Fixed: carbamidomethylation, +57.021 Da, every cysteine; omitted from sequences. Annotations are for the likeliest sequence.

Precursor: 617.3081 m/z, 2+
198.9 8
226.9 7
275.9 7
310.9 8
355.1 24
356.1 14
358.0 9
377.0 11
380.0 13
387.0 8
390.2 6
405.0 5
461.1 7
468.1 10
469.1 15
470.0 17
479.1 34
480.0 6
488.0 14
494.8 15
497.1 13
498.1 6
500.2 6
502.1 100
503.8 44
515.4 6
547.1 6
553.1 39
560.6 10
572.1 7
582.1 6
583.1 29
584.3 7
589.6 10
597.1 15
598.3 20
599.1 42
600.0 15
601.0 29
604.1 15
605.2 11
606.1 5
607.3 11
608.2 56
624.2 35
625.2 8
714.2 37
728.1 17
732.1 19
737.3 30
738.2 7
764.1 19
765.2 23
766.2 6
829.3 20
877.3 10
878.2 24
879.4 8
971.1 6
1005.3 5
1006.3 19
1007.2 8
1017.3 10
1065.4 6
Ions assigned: {"y2 +EK": 275.9, "y4 +PE": 502.1, "y9": 1017.3, "y10(2+) +S": 553.1, "b7": 732.1, "y9-H2O(2+)": 500.2, "b2-H2O": 198.9, "b5-H2O": 488.0, "b6-H2O": 601.0, "b7-H2O": 714.2, "a4": 377.0, "y7 or b8": 829.3, "precursor-H2O(2+)": 608.2}
Likeliest peptide: ESGMTLLPEEK
Estimated probability: 99%
Could also be: none
PTMs: none; Formula: C52H88N12O20S; Theoretical neutral mass: 1232.5959 Da; Error: +4.7 ppm; Share of listed intensity explained: 33%; Backbone bonds with an ion: 4 of 10; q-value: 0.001; Protein match: UDP-2,3-diacylglucosamine hydrolase (lpxH, Q8XCU1); Protein's organism: Escherichia coli; Observed mass: 1232.602 Da; Order taken from the database: G3-L7, P8-E9, E10-K11

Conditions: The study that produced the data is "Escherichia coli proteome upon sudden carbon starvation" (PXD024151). Taxonomy: Escherichia coli. Sample details: material: cells. The peptides result from digestion with trypsin. MS/MS on LTQ Orbitrap Elite, fragmentation by CID. MS2 resolution: low (0.5 m/z tolerance).